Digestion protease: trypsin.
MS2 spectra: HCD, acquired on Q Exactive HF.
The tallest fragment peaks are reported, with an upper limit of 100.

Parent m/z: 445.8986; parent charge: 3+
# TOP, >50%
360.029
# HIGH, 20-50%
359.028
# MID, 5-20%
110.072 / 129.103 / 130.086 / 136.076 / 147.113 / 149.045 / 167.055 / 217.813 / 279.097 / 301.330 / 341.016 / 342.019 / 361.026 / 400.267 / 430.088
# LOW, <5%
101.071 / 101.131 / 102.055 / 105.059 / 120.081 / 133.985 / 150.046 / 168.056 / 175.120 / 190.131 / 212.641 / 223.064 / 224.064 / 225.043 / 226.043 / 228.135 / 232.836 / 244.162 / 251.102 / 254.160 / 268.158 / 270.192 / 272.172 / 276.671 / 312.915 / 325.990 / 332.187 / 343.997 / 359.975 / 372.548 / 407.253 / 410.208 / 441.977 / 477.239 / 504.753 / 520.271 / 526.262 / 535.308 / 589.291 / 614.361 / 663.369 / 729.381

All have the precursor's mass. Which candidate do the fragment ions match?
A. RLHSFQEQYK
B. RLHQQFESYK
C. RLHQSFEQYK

B: RLHQQFESYK.

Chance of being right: 99%
Peak identities:
101.07 Q immonium
102.06 E immonium
110.07 H immonium
120.08 F immonium
129.10 y1-H2O
130.09 y1-NH3
136.08 Y immonium
147.11 y1
268.16 b4++
270.19 b2
332.19 b5++
407.25 b3
504.75 b8-H2O++
535.31 b4
663.37 b5